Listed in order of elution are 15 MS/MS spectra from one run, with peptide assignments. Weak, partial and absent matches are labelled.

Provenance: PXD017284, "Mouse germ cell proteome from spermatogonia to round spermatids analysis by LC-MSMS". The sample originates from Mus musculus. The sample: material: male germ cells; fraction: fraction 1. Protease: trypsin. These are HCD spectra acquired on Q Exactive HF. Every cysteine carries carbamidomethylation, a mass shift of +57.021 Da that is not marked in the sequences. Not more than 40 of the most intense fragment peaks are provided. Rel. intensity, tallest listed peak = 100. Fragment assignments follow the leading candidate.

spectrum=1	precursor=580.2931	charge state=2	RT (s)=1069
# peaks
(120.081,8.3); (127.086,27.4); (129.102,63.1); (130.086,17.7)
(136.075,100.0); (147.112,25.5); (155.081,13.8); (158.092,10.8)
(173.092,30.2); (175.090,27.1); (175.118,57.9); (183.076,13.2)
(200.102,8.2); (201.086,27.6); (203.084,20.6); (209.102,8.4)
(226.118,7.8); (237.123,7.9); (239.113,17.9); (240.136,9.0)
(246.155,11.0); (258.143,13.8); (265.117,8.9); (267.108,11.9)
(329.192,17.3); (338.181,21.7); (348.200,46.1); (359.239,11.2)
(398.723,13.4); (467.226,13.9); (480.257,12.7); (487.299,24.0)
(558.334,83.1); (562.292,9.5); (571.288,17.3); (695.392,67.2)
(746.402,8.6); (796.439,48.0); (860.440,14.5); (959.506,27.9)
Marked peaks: {"136.075": "imm(Y)", "158.092": "y1-17", "173.092": "a2", "175.118": "y1", "183.076": "b2-18", "200.102": "internal AQ", "201.086": "b2", "209.102": "internal HA", "237.123": "internal YT-28", "239.113": "internal TH", "246.155": "y2", "265.117": "internal YT", "348.200": "y6^2", "359.239": "y3", "398.723": "y7^2", "480.257": "y8^2", "487.299": "y4", "558.334": "y5", "571.288": "parent-18^2", "695.392": "y6", "796.439": "y7", "959.506": "y8"}
Sequences that fit:
  EAYTHAQIAR (confidence 99%)
Mods: none
Taxon: Mus musculus
Precursor neutral mass: 1158.572 Da
Order not fixed by the main ion series: E1-A2

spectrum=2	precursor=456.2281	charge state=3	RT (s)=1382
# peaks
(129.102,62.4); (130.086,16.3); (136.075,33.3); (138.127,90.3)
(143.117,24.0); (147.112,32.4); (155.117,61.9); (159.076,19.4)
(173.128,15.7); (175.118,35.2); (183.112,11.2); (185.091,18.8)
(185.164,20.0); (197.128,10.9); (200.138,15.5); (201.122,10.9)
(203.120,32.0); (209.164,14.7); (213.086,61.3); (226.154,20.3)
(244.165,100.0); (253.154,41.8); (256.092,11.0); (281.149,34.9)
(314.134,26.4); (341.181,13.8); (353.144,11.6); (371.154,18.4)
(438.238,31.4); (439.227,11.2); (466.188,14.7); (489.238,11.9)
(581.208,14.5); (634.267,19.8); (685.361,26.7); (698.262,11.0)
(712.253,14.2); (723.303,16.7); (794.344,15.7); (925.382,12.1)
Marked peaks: {"129.102": "y1-18", "130.086": "y1-17", "147.112": "y1", "203.120": "a2", "226.154": "y2-18", "244.165": "y2"}
Sequences that fit:
  VMAVNHGEDAVPK (confidence 60%)
Precursor neutral mass: 1365.662 Da

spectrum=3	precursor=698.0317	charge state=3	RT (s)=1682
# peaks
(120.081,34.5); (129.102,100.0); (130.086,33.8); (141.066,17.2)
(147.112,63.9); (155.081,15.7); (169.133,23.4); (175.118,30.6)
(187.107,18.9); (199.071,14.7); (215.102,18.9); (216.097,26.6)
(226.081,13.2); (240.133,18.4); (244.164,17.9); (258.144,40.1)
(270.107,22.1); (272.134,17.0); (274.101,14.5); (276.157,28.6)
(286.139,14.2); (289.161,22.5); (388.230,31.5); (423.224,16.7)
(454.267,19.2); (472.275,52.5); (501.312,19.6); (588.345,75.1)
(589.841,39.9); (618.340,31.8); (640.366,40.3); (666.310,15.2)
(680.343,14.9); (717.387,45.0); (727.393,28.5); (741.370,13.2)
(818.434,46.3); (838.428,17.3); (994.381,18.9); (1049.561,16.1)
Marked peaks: {"129.102": "y1-18", "130.086": "y1-17", "141.066": "b2-18", "147.112": "y1", "258.144": "y2-18", "270.107": "b3-18", "276.157": "y2", "454.267": "y4-18", "472.275": "y4", "640.366": "y6", "727.393": "y7", "741.370": "b7", "838.428": "b8"}
Sequences that fit:
  ASEPVKEPVQTAQSPAPVEK (confidence 90%)
Mods: none
Taxon: Mus musculus
Precursor neutral mass: 2091.073 Da
Order not fixed by the main ion series: A1-E7, V9-Q13, P15-A16, P17-V18

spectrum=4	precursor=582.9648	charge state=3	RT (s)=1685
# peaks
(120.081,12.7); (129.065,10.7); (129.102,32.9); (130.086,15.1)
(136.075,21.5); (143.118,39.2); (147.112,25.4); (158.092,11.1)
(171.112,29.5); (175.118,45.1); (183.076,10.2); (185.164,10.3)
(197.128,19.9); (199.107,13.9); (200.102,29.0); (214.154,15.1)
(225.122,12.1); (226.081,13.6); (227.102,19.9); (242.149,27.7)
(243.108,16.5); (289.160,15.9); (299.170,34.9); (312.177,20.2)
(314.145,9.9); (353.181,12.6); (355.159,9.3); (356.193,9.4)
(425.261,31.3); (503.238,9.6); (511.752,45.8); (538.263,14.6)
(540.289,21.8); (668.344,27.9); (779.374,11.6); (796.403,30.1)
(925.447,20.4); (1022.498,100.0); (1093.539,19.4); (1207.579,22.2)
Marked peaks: {"143.118": "a2", "158.092": "y1-17", "171.112": "b2", "175.118": "y1", "199.107": "internal PE-28", "200.102": "internal AQ", "214.154": "internal QL-28", "227.102": "internal PE", "242.149": "internal QL", "243.108": "internal QN", "299.170": "b3", "312.177": "y2", "314.145": "internal QNA", "355.159": "internal PEQ", "356.193": "internal LQN", "425.261": "y3", "503.238": "y8-17^2", "511.752": "y8^2", "538.263": "y9-18^2", "540.289": "y4", "668.344": "y5", "779.374": "y6-17", "796.403": "y6", "925.447": "y7", "1022.498": "y8", "1093.539": "y9", "1207.579": "y10"}
Sequences that fit:
  VAQLQNAPEQQDLHR (confidence 99%)
Mods: none
Taxon: Mus musculus
Precursor neutral mass: 1745.873 Da
Order not fixed by the main ion series: V1-A2, L4-Q5

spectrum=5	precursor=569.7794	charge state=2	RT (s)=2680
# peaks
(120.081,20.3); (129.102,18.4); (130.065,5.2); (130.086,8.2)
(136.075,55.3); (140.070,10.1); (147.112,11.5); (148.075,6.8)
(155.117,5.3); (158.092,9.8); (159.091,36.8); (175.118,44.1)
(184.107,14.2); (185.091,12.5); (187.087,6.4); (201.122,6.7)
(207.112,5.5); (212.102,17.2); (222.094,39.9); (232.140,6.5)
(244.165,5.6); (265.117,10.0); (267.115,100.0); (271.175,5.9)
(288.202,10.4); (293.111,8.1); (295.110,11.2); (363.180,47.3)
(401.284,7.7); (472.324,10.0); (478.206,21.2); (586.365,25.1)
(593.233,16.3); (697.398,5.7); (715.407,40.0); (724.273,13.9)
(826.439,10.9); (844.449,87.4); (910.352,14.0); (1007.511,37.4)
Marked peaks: {"136.075": "imm(Y)", "158.092": "y1-17", "175.118": "y1", "265.117": "internal YE-28", "267.115": "a2", "271.175": "y2-17", "288.202": "y2", "293.111": "internal YE", "295.110": "b2", "401.284": "y3", "472.324": "y4", "586.365": "y5", "697.398": "y6-18", "715.407": "y6", "826.439": "y7-18", "844.449": "y7", "1007.511": "y8"}
Sequences that fit:
  MYEENALLR (confidence 99%)
Mods: none
Taxon: Mus musculus
Precursor neutral mass: 1137.544 Da
Order not fixed by the main ion series: none

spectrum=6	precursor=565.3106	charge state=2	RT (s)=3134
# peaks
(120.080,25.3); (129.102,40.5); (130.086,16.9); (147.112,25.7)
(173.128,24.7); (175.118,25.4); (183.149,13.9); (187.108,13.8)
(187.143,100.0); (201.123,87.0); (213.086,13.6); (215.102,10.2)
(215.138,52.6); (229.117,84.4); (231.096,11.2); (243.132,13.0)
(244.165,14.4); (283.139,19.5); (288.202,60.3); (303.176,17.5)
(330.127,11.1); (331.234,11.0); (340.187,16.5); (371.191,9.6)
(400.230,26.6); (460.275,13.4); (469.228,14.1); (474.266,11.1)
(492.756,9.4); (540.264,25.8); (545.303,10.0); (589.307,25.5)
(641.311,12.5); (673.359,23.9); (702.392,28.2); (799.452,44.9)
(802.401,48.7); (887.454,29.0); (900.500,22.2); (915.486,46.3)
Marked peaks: {"175.118": "y1", "187.143": "a2", "215.138": "b2", "303.176": "y2", "371.191": "internal IEQ", "545.303": "y4", "673.359": "y5", "802.401": "y6", "915.486": "y7"}
Sequences that fit:
  TLIEQIEQR (confidence 98%)
Mods: none
Taxon: Mus musculus
Precursor neutral mass: 1128.607 Da
Order not fixed by the main ion series: T1-L2, I6-E7
Apparently also in the isolation window: VETPLEEAIK (2+), giving y1 147.112, b2 229.117, y3 331.234, y4 460.275, y7 799.452, y8 900.500

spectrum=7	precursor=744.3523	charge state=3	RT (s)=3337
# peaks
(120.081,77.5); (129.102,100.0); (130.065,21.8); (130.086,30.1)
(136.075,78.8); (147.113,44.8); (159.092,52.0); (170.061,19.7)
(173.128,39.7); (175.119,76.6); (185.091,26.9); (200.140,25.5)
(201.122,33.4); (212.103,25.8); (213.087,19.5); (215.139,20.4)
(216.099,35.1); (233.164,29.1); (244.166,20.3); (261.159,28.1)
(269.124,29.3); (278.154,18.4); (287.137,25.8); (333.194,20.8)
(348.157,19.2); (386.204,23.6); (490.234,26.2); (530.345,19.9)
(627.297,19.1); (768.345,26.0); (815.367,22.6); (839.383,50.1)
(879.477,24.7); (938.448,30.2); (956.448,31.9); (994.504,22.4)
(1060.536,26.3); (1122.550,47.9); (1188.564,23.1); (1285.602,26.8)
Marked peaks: {"120.081": "imm(F)", "129.102": "y1-18", "130.086": "y1-17", "147.113": "y1", "269.124": "b3-18", "278.154": "y2", "287.137": "b3", "386.204": "b4", "490.234": "y4", "627.297": "y5", "938.448": "y8-18", "956.448": "y8"}
Sequences that fit:
  ASQVVFTNGEEITVEHPDMK (confidence 90%)
Mods: none
Taxon: Mus musculus
Precursor neutral mass: 2230.035 Da
Order not fixed by the main ion series: A1-Q3, V5-I12, T13-E15, P17-D18

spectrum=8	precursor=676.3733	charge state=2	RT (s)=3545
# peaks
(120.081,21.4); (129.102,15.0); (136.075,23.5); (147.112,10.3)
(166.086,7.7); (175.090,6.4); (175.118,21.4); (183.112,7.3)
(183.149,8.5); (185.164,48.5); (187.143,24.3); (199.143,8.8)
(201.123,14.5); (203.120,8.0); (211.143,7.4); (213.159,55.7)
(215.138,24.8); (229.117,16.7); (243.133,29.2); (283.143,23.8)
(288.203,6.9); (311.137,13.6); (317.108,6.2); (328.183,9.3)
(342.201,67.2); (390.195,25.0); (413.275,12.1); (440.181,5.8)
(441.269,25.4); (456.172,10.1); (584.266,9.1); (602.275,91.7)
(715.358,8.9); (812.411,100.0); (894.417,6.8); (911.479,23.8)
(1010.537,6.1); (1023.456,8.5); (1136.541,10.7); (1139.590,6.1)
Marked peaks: {"129.102": "y1-18", "147.112": "y1", "183.149": "internal PL-28", "185.164": "a2", "199.143": "internal VV", "201.123": "internal EV-28", "211.143": "internal PL", "213.159": "b2", "215.138": "internal LE-28", "229.117": "internal EV", "243.133": "internal LE", "328.183": "internal EVV", "342.201": "b3", "390.195": "y4", "413.275": "a4", "441.269": "b4", "456.172": "internal PDGGE", "584.266": "y6-18", "602.275": "y6", "715.358": "y7", "812.411": "y8", "911.479": "y9", "1139.590": "y11"}
Sequences that fit:
  VLEVVPLPDGGEK (confidence 99%)
Mods: none
Taxon: Mus musculus
Precursor neutral mass: 1350.732 Da
Order not fixed by the main ion series: V1-L2, P8-D9, G10-E12

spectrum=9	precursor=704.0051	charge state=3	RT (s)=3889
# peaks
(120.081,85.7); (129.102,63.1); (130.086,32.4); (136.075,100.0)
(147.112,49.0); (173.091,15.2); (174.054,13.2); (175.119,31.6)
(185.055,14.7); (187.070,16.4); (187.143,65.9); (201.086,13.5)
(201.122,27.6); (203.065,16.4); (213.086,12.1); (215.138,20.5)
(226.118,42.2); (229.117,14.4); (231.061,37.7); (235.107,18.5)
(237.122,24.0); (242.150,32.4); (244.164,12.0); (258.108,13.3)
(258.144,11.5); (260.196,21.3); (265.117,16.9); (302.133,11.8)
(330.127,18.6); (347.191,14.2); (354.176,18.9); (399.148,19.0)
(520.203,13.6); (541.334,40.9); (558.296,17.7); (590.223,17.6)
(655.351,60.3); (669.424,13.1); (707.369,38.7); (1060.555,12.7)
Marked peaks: {"120.081": "imm(F)", "129.102": "y1-18", "130.086": "y1-17", "136.075": "imm(Y)", "147.112": "y1", "201.122": "internal LS", "203.065": "a2", "226.118": "internal PQ", "231.061": "b2", "302.133": "a3", "330.127": "b3", "354.176": "internal PQQ", "520.203": "internal QFED", "541.334": "y5", "669.424": "y6", "707.369": "y12^2", "1060.555": "y9"}
Sequences that fit:
  DDVFGYPQQFEDKPPLSK (confidence 90%)
Mods: none
Taxon: Mus musculus
Precursor neutral mass: 2108.993 Da
Order not fixed by the main ion series: F4-Y6, P7-Q9, F10-D12, P14-S17

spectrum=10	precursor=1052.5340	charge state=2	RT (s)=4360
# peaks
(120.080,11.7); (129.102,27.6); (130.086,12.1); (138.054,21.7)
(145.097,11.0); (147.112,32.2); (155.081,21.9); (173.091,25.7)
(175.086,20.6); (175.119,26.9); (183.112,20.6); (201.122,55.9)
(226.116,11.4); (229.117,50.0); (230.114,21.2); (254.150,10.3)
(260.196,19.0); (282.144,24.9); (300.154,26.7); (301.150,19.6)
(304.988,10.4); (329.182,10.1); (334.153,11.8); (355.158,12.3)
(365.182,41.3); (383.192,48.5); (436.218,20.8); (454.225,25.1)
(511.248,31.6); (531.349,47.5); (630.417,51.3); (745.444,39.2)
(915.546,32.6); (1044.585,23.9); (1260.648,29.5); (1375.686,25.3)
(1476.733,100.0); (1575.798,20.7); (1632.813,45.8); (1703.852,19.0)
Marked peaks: {"129.102": "y1-18", "130.086": "y1-17", "145.097": "internal AT-28", "147.112": "y1", "155.081": "internal AT-18", "173.091": "internal AT", "201.122": "a2", "229.117": "b2", "230.114": "internal TAG", "260.196": "y2", "282.144": "b3-18", "300.154": "b3", "301.150": "internal ATAG", "329.182": "internal TAGV", "383.192": "b4-18", "454.225": "b5-18", "511.248": "b6-18", "531.349": "y5", "630.417": "y6", "745.444": "y7", "915.546": "y9", "1044.585": "y10", "1260.648": "y12", "1375.686": "y13", "1476.733": "y14", "1575.798": "y15", "1632.813": "y16", "1703.852": "y17"}
Sequences that fit:
  EVATAGVTDSEEGIDVGTLLK (confidence 99%)
Mods: none
Taxon: Mus musculus
Precursor neutral mass: 2103.053 Da
Order not fixed by the main ion series: E1-V2, S10-E11, G13-I14, G17-L19

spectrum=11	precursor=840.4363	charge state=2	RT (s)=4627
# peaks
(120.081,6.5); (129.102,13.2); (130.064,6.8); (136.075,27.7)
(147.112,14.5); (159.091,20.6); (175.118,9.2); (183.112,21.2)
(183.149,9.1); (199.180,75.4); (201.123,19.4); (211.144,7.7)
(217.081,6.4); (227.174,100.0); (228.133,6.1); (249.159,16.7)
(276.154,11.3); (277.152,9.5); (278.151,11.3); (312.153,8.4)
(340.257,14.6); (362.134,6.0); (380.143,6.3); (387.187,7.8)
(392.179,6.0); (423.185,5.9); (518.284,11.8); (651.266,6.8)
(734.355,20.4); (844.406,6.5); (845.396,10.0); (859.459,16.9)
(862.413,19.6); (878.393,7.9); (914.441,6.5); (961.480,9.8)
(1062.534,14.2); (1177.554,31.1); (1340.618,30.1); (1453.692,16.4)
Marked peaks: {"129.102": "y1-18", "136.075": "imm(Y)", "147.112": "y1", "183.112": "internal TV-18", "199.180": "a2", "201.123": "internal TV", "217.081": "internal DT", "227.174": "b2", "228.133": "internal VQ", "249.159": "internal LY-28", "276.154": "y2", "277.152": "internal LY", "340.257": "b3", "362.134": "internal YDT-18", "380.143": "internal YDT", "387.187": "y3-18", "392.179": "internal LYD", "518.284": "y4", "734.355": "y6", "844.406": "y7-18", "862.413": "y7", "961.480": "y8", "1062.534": "y9", "1177.554": "y10", "1340.618": "y11", "1453.692": "y12"}
Sequences that fit:
  LLLYDTVQSELEEK (confidence 99%)
Mods: none
Taxon: Mus musculus
Precursor neutral mass: 1678.858 Da
Order not fixed by the main ion series: S9-E10, L11-E12

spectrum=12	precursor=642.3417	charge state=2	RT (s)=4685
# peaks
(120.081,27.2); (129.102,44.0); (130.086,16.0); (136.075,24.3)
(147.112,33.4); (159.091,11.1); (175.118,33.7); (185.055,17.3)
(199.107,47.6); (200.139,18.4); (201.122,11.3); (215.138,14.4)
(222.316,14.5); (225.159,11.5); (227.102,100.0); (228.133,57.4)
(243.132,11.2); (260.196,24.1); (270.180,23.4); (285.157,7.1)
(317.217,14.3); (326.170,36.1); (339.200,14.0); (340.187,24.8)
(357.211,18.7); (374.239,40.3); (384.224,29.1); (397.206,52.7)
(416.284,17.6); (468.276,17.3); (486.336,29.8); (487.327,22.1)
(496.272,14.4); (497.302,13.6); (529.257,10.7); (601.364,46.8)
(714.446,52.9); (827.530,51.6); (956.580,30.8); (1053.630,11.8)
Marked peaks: {"175.118": "y1", "340.187": "internal PEL", "486.336": "y4", "601.364": "y5", "714.446": "y6", "827.530": "y7", "956.580": "y8", "1053.630": "y9"}
Sequences that fit:
  DDPELIDVLVR (confidence 99%)
Mods: none
Taxon: Mus musculus
Precursor neutral mass: 1282.669 Da
Order not fixed by the main ion series: V8-V10

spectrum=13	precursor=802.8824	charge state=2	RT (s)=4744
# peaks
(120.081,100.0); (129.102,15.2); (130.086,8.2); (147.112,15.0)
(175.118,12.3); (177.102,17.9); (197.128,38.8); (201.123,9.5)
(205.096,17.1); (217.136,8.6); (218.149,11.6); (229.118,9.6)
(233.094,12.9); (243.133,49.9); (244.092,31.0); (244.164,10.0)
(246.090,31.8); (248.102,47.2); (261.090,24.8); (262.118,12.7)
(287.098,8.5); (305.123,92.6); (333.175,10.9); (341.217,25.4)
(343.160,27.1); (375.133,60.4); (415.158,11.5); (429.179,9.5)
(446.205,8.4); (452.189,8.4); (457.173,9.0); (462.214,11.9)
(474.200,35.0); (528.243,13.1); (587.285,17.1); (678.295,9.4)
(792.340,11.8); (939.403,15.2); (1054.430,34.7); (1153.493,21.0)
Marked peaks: {"243.133": "y2-18", "246.090": "b2", "287.098": "internal GND", "343.160": "internal NEV", "375.133": "b3", "415.158": "internal GNDQ", "446.205": "a4", "457.173": "b4-17", "474.200": "b4", "587.285": "b5"}
Sequences that fit:
  MNEVIVGNDQLMEI (confidence 90%)
Mods: none
Taxon: Mus musculus
Precursor neutral mass: 1603.750 Da
Order not fixed by the main ion series: M1-N2, V6-I14

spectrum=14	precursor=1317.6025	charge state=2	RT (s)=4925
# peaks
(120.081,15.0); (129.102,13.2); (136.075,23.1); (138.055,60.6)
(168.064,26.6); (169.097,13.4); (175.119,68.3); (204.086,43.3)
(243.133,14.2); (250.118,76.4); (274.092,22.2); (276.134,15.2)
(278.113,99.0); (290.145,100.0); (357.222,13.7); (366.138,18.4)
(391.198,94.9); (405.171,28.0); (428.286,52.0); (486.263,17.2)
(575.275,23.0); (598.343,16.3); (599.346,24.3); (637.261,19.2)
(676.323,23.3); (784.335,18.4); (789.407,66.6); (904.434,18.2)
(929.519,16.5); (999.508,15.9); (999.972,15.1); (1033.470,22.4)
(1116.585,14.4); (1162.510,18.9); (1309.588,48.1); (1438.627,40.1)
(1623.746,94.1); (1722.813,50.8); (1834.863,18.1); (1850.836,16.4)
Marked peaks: {"120.081": "imm(F)", "136.075": "imm(Y)", "175.119": "y1", "250.118": "a2", "276.134": "internal FQ", "278.113": "b2", "290.145": "y2", "391.198": "b3", "405.171": "y3", "575.275": "y5", "637.261": "b5", "676.323": "y6", "784.335": "b6", "789.407": "y7", "904.434": "y8", "1033.470": "y9", "1162.510": "y10", "1309.588": "y11", "1438.627": "y12", "1623.746": "y14", "1722.813": "y15"}
Sequences that fit:
  NYIMDFQVGKEFEEDLTGIDDR (confidence 99%)
Mods: none
Taxon: Mus musculus
Precursor neutral mass: 2633.190 Da
Order not fixed by the main ion series: N1-Y2, M4-D5, G9-K10, G18-I19

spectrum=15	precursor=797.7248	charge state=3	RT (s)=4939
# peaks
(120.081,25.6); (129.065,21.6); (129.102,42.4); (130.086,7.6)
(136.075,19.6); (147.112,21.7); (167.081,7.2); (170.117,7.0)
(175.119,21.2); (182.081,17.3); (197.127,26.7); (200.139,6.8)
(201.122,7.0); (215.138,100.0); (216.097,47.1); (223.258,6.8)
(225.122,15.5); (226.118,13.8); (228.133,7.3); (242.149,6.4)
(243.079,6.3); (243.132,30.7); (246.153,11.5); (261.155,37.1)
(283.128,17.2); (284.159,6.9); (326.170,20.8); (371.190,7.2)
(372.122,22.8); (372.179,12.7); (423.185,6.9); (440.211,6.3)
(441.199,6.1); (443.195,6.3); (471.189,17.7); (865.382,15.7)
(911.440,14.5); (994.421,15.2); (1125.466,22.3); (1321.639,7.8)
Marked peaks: {"120.081": "imm(F)", "129.102": "y1-18", "130.086": "y1-17", "147.112": "y1", "200.139": "internal NL-28", "215.138": "a2", "216.097": "internal TN", "225.122": "b2-18", "228.133": "internal NL", "242.149": "internal QL", "243.132": "b2", "261.155": "y2", "326.170": "b3-18", "371.190": "internal EQL", "372.179": "y6-18^2", "440.211": "b4-18", "441.199": "b4-17", "1321.639": "y10"}
Sequences that fit:
  EITNLEEQLEQFREELENK (confidence 60%)
Precursor neutral mass: 2390.153 Da